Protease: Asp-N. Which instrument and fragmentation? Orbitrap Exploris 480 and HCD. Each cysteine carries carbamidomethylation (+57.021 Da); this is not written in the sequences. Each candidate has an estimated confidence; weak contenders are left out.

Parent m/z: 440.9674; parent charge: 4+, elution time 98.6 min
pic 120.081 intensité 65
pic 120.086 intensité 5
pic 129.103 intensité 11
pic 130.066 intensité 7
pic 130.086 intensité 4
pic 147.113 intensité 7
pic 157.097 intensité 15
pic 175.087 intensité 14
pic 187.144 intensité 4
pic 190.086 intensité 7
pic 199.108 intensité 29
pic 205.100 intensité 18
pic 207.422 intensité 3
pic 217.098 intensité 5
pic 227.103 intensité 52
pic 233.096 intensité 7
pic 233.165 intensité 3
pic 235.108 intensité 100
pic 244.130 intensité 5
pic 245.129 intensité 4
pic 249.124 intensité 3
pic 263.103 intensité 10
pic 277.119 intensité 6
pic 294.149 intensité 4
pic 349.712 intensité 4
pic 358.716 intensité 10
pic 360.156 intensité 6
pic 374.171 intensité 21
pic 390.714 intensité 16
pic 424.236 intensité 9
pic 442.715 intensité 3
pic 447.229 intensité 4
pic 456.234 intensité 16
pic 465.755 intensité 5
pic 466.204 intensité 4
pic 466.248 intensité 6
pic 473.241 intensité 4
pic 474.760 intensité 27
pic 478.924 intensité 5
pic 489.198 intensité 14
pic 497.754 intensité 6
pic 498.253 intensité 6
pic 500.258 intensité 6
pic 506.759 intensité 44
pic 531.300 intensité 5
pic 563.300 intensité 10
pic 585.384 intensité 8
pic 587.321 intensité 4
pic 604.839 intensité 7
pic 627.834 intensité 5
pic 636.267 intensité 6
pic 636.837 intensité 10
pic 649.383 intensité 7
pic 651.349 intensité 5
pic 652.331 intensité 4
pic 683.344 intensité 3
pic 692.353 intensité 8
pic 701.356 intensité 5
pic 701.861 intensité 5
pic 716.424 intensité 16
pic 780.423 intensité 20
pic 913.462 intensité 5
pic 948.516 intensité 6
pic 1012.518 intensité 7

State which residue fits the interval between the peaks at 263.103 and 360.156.
The interval measures 97.053 and matches proline (P), residue mass 97.053.

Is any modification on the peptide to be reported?
Yes, it bears oxidation on M13.

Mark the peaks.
{"147.113": "y1", "294.149": "y2", "649.383": "y5", "780.423": "y6", "390.714": "y6^2+", "456.234": "y7^2+", "1012.518": "y8", "506.759": "y8^2+", "563.300": "y9^2+", "636.837": "y10^2+", "701.356": "y11^2+", "500.258": "y12^3+", "263.103": "b2", "360.156": "b3", "489.198": "b4", "636.267": "b5", "129.103": "y1-H2O", "130.086": "y1-NH3", "277.119": "y2-NH3", "585.384": "y5-CH4SO", "716.424": "y6-CH4SO", "358.716": "y6-CH4SO^2+", "424.236": "y7-CH4SO^2+", "948.516": "y8-CH4SO", "474.760": "y8-CH4SO^2+", "497.754": "y8-H2O^2+", "531.300": "y9-CH4SO^2+", "604.839": "y10-CH4SO^2+", "627.834": "y10-H2O^2+", "692.353": "y11-H2O^2+", "235.108": "a2", "199.108": "int PE-CO", "205.100": "int TM-CO", "227.103": "int PE", "233.096": "int TM", "245.129": "int FP", "374.171": "int FPE", "120.081": "Imm-F", "498.253": "y8-H2O^2+ 13C", "701.861": "y11^2+ 13C"}

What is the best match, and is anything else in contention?
DFPEFLTMMARKM[Oxidation]K (99%)

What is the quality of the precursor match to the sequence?
The calculated m/z equals 440.9688; accordingly, the error equals -3.1 ppm.

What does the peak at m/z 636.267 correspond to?
Assignment for m/z 636.267: b5, i.e. the first 5 residues (DFPEF), charge 1+.